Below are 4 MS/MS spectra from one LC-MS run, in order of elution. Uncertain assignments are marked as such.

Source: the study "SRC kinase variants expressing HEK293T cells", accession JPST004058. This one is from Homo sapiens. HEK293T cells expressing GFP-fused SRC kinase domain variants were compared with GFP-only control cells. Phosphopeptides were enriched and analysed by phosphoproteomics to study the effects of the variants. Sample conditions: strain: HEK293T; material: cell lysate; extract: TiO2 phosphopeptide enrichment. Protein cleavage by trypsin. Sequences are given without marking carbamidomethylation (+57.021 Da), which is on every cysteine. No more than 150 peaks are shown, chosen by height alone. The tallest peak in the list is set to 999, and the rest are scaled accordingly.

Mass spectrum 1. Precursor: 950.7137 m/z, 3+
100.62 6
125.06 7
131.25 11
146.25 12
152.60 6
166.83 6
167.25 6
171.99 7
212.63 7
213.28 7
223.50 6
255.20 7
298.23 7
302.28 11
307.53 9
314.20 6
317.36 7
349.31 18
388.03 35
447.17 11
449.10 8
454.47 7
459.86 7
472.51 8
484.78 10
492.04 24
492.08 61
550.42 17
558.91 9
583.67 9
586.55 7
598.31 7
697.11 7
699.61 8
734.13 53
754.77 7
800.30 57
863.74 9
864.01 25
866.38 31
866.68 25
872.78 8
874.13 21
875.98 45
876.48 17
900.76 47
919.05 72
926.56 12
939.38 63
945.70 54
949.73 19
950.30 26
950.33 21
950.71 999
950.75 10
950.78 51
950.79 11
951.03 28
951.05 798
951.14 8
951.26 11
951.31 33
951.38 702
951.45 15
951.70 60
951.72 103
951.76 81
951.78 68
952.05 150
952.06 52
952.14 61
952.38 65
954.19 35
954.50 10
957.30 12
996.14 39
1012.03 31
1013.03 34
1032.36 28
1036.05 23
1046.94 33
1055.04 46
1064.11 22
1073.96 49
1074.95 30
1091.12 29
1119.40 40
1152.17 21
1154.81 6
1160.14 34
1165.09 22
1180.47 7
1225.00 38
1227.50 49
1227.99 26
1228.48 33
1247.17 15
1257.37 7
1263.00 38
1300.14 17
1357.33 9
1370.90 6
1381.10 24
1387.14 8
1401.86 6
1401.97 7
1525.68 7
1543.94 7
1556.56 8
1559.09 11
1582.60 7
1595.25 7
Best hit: none found
Observed mass: 2849.119 Da

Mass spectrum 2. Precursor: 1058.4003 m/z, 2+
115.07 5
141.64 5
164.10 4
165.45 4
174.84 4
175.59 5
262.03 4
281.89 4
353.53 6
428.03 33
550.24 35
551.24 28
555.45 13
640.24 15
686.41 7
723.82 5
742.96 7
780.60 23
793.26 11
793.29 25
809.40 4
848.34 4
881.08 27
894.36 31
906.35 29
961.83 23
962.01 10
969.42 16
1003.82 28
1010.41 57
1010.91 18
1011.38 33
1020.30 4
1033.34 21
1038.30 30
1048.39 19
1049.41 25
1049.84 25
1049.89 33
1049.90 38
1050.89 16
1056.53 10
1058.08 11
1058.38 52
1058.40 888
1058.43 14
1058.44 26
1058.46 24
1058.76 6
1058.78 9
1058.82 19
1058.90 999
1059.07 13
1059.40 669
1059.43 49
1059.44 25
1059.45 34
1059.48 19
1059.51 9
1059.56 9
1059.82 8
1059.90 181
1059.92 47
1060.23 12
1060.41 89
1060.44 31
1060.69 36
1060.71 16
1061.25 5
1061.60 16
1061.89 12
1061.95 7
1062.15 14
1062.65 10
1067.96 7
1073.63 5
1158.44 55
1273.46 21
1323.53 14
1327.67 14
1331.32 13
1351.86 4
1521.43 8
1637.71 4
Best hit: LDSY[Phospho]VNADHDLY[Phospho]CNTR
Assignment confidence: 85%
Competing matches: LDS[Phospho]YVNADHDLY[Phospho]CNTR (5%)
Positional isomers that this scan does not fully resolve.
PTMs: phosphorylation on Y4 and phosphorylation on Y12 | Elemental formula: C82H124N24O36P2S | Explained intensity: 27% | Bonds covered: 5 of 15 | From protein: Gem-associated protein 8 (GEMIN8, Q9NWZ8) | Species: Homo sapiens | Observed mass: 2114.786 Da | Residues the ladder does not order: L1-A7, H9-D10, C13-R16
Peak labels (best match): y4 (550.24); y5 (793.26); y6 (906.35); y8 (1158.44); y9 (1273.46); b11 (1323.53); b5-H2O (640.24); precursor-H2O²⁺ (1049.41); precursor-NH3²⁺ (1049.89); precursor²⁺ (1058.40); precursor-H2O²⁺ isotope (1049.90)

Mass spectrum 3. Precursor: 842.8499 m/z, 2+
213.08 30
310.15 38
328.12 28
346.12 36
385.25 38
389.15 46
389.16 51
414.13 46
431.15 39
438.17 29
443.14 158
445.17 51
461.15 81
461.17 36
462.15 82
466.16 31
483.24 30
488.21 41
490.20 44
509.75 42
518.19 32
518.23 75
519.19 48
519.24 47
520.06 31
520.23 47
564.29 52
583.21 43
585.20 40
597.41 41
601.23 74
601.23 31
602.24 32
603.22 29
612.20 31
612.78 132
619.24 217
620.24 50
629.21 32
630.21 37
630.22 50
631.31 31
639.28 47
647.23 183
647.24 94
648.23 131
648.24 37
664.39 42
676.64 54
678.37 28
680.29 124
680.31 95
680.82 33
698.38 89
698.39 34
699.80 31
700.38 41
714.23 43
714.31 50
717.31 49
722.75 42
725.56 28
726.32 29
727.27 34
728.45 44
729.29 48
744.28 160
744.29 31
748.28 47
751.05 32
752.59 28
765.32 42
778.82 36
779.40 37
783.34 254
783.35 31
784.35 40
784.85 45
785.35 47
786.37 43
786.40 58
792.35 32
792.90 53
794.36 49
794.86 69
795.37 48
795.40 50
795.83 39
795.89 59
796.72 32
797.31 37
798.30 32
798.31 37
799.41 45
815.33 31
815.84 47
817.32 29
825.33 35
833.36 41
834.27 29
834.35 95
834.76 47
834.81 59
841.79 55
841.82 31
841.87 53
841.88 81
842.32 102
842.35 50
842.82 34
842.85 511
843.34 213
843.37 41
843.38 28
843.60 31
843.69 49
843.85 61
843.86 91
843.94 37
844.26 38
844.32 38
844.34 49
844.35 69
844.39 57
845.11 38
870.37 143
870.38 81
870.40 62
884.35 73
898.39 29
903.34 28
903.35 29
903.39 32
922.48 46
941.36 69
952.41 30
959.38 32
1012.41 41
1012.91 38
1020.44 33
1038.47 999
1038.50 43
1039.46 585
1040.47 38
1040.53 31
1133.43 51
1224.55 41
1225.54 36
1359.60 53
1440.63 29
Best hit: EESDWPASGSSS[Phospho]PLR
Assignment confidence: 70%
Competing matches: EESDWPASGSS[Phospho]SPLR (25%)
Positional isomers that this scan does not fully resolve.
From protein: PHD finger protein 23 (PHF23, Q9BUL5) | Species: Homo sapiens | Observed mass: 1683.685 Da
Peak labels (best match): y3 (385.25); y5 (639.28); y6 (726.32); y7 (783.34); y8 (870.37); y10 (1038.47); y11 (1224.55); y11²⁺ (612.78); b3 (346.12); b4 (461.15); b5 (647.23); b6 (744.28); b7 (815.33); b9 (959.38); b11 (1133.43); y7-H2O (765.32); y10-H2O (1020.44); b3-H2O (328.12); b4-H2O (443.14); b5-H2O (629.21); b7-H2O (797.31); b8-H2O (884.35); b9-H2O (941.36); a5 (619.24); precursor-NH3²⁺ (834.35); precursor²⁺ (842.85); SDW internal (389.15); ESDW internal (518.19); a5 isotope (620.24); b5 isotope (648.23); y7 isotope (784.35); precursor²⁺ isotope (843.34); y10 isotope (1039.46); y10 2nd isotope (1040.47); y11 isotope (1225.54)

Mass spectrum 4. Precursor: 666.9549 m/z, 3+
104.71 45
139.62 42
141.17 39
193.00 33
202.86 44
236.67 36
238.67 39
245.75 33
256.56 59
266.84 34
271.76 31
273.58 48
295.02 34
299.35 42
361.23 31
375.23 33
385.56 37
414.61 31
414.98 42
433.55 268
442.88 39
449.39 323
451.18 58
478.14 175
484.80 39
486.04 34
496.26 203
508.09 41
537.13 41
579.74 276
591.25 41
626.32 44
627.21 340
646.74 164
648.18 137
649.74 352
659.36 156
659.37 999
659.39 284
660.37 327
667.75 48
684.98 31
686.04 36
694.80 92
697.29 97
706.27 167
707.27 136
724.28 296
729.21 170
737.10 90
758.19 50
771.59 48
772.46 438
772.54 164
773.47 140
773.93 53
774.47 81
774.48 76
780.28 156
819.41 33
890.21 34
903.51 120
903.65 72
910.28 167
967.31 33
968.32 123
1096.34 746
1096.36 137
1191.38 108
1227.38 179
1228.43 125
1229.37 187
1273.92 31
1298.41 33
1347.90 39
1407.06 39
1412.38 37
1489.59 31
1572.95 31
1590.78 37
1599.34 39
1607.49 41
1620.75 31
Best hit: TGYESGEY[Phospho]EMLGEGLGVK
Assignment confidence: 90%
PTMs: phosphorylation on Y8 | Elemental formula: C83H128N19O34PS | Explained intensity: 31% | Bonds covered: 6 of 17 | From protein: Dynactin subunit 2 (DCTN2, Q13561) | Species: Homo sapiens | Observed mass: 1997.843 Da | Residues the ladder does not order: T1-E4, S5-E7, G12-K18
Peak labels: y7 (659.37); y8 (772.46); y9 (903.51); b4 (451.18); b7 (724.28); b8 (967.31); b9 (1096.36); b10 (1227.38); b7-H2O (706.27); y7 isotope (660.37); b7-H2O isotope (707.27); y8 isotope (773.47); y8 2nd isotope (774.47)